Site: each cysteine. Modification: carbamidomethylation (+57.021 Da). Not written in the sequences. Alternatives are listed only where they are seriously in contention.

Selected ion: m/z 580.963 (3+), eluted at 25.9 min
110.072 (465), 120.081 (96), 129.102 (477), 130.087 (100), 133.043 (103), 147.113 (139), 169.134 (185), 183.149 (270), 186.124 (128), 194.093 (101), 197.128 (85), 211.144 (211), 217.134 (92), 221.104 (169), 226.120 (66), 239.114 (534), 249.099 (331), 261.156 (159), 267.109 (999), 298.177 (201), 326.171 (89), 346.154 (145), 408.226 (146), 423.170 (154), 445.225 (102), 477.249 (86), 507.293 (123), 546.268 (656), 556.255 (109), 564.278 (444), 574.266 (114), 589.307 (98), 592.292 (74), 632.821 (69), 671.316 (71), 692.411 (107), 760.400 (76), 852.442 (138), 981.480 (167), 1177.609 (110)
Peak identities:
- 147.113: y(1) +K
- 261.156: y(2) +N
- 408.226: y(3) +F
- 507.293: y(4) +V
- 692.411: y(6) +GK
- 852.442: y(7) +C
- 981.480: y(8) +E
- 1177.609: y(10) +PV
- 589.307: y(10)++
- 632.821: y(11)++ +S
- 267.109: b(2) +HE
- 477.249: b(4) +PL
- 564.278: b(5) +S
- 760.400: b(7) +PV
- 445.225: b(8)++ +E
- 129.102: y(1)-H2O
- 130.087: y(1)-NH3
- 249.099: b(2)-H2O
- 346.154: b(3)-H2O
- 546.268: b(5)-H2O
- 239.114: a(2)
- 169.134: internal PV-CO
- 183.149: internal PL-CO
- 186.124: internal GK
- 197.128: internal PV
- 211.144: internal PL
- 298.177: internal PLS
- 326.171: internal PVE
- 671.316: internal PVECGK
- 110.072: H immonium
- 120.081: F immonium
- 133.043: C(cam) immonium
Top hit: HEPLSPVECGKVFNK, probability 99%
Modified residues: only the fixed ones; Molecular formula: C77H121N21O23S; Calculated monoisotopic mass: 1739.8665 Da; Backbone bonds with an ion: 10 of 14; Neutral mass: 1739.867 Da; Residues the ladder does not order: H1-E2, P3-L4, P6-V7, G10-K11

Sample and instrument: Conditions of this sample: run type: standard. The data were collected using HCD fragmentation. Sample: chemically synthesised peptides.